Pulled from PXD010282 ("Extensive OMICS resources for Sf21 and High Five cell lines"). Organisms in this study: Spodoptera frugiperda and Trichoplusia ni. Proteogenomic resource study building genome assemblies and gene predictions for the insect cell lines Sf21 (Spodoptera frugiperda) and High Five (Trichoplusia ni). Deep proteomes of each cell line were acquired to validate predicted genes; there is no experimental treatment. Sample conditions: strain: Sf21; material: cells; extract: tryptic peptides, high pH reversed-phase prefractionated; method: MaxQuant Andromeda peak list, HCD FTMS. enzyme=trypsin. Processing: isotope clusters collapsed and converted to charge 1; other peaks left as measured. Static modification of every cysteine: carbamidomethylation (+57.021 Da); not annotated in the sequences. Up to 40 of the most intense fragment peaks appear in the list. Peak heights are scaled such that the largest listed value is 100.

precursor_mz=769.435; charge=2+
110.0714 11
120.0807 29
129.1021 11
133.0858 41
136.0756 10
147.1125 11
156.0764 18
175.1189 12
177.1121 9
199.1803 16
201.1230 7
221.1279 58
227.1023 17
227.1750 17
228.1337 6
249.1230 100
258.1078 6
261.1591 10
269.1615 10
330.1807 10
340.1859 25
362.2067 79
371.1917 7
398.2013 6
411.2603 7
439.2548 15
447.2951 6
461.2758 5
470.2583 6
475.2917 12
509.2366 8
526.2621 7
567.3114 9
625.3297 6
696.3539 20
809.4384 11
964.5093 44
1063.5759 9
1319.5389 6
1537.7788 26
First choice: TFLIVPELVQELH
Confidence: very strong, 99%
PTMs: none | Chemical formula: C73H116N16O20 | Backbone bonds with an ion: 9 of 12 | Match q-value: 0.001 | Observed mass: 1536.855 Da
Explained peaks: 249.1230: b2, 362.2067: b3, 221.1279: a2, 964.5093: y8, 120.0807: imm. F, 340.1859: PEL internal, 696.3539: PELVQE internal, 156.0764: y1, 227.1023: PE internal, 227.1750: LI internal, 199.1803: LI-CO internal, 439.2548: IVPE internal, 475.2917: b4, 110.0714: imm. H, 261.1591: FL internal, 269.1615: y2, 1063.5759: y9, 567.3114: PELVQ internal, 509.2366: y4-NH3, 371.1917: QEL internal, 526.2621: y4, 447.2951: a4, 258.1078: QE internal, 625.3297: y5, 228.1337: VQ internal, 398.2013: y3, 470.2583: ELVQ internal